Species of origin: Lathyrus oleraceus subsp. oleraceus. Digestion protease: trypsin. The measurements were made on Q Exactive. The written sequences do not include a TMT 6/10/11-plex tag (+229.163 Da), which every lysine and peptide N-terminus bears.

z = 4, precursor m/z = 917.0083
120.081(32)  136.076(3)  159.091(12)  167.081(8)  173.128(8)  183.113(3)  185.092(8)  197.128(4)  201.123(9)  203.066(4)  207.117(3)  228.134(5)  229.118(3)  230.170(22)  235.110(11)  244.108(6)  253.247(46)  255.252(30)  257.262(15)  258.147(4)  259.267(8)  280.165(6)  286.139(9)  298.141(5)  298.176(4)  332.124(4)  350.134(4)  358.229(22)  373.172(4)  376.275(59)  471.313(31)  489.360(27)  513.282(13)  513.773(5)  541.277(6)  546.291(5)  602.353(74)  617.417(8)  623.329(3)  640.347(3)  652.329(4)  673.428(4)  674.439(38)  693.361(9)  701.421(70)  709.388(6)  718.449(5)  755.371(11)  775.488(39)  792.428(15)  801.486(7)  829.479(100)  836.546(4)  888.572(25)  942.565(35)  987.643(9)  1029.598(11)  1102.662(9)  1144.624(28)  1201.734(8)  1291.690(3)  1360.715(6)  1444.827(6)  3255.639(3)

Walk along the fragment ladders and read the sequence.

A precursor at m/z 917.0083 with charge 4+ means a neutral mass of 3664.004 Da.

y ladder from the C-terminus, baseline water + proton = 19.018:
y1 376.275: +357.257 = K(+229.16)
y2 489.360: +113.085 = L/I
y3 617.417: +128.057 = Q
y4 674.439: +57.022 = G
y5 775.488: +101.049 = T
y6 888.572: +113.084 = L/I
y7 987.643: +99.071 = V
y8 1102.662: +115.019 = D
y9 1201.734: +99.072 = V
y11 1444.827: +243.093 = a gap consistent with D + Q, or E + N, or G + W
Step from the final y ion to the whole peptide (MH+): 2220.18 = a stretch that the mass alone does not identify

Here is the b series, read from the N-terminus and starting from a proton (1.007):
b1 358.229: +357.222 = Q with the terminal +229.16
b2 471.313: +113.084 = L/I
b3 602.353: +131.040 = M
b4 701.421: +99.068 = V
b5 829.479: +128.058 = Q
b6 942.565: +113.086 = L/I
b7 1029.598: +87.033 = S
b8 1144.624: +115.026 = D
b9 1291.690: +147.066 = F

Given the precursor mass, the b ion at 1291.690 and the y ion at 1444.827 break bonds that are 929.50 apart: a stretch that the mass alone does not identify

Sequence with mass gaps: QLMVQLSDF{929.50}{243.093}VDVLTGQLK. Leu and Ile weigh the same, so both are written L.

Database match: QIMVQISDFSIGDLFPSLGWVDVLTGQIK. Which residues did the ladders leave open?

The gap of 929.50 is SIGDLFPSL, calculated 929.486.
The gap of 243.093 is GW, calculated 243.101.
The peptide's calculated mass is 3663.999 Da.

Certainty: very strong
Marked peaks: {"y(1)": 376.275, "y(2)": 489.360, "y(3)": 617.417, "y(4)": 674.439, "y(5)": 775.488, "y(6)": 888.572, "y(7)": 987.643, "y(8)": 1102.662, "y(9)": 1201.734, "y(11)": 1444.827, "b(1)": 358.229, "b(2)": 471.313, "b(3)": 602.353, "b(4)": 701.421, "b(5)": 829.479, "b(6)": 942.565, "b(7)": 1029.598, "b(8)": 1144.624, "b(9)": 1291.690, "b(10)-H2O": 1360.715, "a(4)": 673.428, "a(5)": 801.486, "internal-PS-H2O": 167.081, "internal-IS-CO": 173.128, "internal-IS-H2O": 183.113, "internal-PS": 185.092, "internal-IS": 201.123, "internal-SD": 203.066, "internal-VQ": 228.134, "internal-DL": 229.118, "internal-GW": 244.108, "internal-PSL-H2O": 280.165, "internal-IGD": 286.139, "internal-PSL": 298.176, "internal-SDF-H2O": 332.124, "internal-SDF": 350.134, "internal-SIGD": 373.172, "internal-PSLGW": 541.277, "internal-PSLGWV": 640.347, "Imm-F": 120.081, "Imm-W": 159.091, "cleaved tag": 230.170}